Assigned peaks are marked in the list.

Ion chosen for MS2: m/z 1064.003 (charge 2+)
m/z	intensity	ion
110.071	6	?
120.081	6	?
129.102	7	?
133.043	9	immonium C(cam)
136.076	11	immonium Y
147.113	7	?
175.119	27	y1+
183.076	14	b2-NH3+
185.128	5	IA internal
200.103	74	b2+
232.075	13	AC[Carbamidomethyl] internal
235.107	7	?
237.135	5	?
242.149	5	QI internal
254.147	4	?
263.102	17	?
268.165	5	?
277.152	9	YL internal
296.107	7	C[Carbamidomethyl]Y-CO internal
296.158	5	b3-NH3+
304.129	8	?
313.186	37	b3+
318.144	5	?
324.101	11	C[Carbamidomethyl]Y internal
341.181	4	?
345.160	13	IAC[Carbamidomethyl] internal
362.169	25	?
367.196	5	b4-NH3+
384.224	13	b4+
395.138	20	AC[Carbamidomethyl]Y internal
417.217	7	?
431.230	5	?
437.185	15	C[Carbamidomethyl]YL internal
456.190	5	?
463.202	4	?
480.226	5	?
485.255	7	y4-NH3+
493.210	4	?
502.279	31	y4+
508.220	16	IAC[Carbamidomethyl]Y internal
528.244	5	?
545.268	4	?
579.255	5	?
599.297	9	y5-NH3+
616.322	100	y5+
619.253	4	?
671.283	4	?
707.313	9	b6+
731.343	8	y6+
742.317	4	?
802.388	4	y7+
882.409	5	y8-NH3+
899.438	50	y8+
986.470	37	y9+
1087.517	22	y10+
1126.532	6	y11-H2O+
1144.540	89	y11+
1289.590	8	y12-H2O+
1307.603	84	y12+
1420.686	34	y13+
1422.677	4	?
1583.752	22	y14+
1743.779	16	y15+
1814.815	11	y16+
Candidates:
* AQIAC[Carbamidomethyl]YLYGTSPADNPMVR	confident, 99%
Monoisotopic mass: 2125.9925 Da
Intensity explained: 84%
Bond coverage: 15 of 18
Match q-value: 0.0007
Order not shown by the fragments: A1-Q2, P16-V18

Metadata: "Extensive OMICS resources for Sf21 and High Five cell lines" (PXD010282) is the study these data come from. Species in the dataset: Spodoptera frugiperda and Trichoplusia ni. Enzyme: trypsin. Note that fragments of known charge are reported as if singly charged.